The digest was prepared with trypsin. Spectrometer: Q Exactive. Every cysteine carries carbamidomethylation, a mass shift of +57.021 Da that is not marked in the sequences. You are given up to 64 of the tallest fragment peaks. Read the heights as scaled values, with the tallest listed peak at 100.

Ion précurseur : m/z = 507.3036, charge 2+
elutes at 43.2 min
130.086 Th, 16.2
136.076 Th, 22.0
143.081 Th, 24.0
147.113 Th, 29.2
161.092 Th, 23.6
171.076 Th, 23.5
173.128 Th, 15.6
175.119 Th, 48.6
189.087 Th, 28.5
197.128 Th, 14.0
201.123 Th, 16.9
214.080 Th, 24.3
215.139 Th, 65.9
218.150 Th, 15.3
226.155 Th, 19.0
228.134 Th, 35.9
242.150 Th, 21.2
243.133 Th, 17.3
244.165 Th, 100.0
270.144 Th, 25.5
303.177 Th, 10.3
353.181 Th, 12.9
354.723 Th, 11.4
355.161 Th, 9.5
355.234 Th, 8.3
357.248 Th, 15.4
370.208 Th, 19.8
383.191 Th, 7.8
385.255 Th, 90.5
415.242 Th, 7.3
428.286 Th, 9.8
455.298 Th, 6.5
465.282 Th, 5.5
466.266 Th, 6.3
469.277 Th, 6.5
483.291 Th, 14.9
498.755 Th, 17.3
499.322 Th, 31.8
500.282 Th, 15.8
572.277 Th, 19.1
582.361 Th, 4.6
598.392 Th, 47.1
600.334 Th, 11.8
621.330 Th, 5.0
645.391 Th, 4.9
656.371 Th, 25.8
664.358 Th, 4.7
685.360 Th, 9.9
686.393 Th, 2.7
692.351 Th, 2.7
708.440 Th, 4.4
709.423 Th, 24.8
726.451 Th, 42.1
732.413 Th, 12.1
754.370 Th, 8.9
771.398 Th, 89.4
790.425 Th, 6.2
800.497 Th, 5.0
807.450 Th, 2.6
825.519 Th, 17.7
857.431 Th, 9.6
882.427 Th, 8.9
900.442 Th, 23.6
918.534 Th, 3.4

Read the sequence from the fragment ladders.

From precursor m/z 507.3036 and charge 2+, the neutral mass comes to 1012.593 Da.

y series, read from the C-terminus, starting from water plus a proton (19.018):
y1 147.113: +128.095 = K
y2 244.165: +97.052 = P
y3 357.248: +113.083 = L/I
y4 428.286: +71.038 = A
y5 499.322: +71.036 = A
y6 598.392: +99.070 = V
y7 726.451: +128.059 = Q
y8 825.519: +99.068 = V
The last y ion falls 188.08 short of MH+, which corresponds to tentatively G + M, or S + T, order unknown

What the steps support is <188.08>VQVAALPK; they leave the rest open. Each L may be isoleucine.

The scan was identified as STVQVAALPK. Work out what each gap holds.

The gap of 188.08 is ST, calculated 188.080.
Calculated mass 1012.592 Da; observed 1012.593 Da.

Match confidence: very strong
Peak assignments:
- y1+ +K, 147.113
- y2+ +P, 244.165
- y3+ +L, 357.248
- y4+ +A, 428.286
- y5+ +A, 499.322
- y6+ +V, 598.392
- y7+ +Q, 726.451
- y8+ +V, 825.519
- b2+ +ST, 189.087
- y1-NH3+, 130.086
- y2-H2O+, 226.155
- y7-NH3+, 709.423
- b2-H2O+, 171.076
- b3-H2O+, 270.144
- a2+, 161.092
- internal VAA, 242.150
- internal VAAL, 355.234
- internal QVAA, 370.208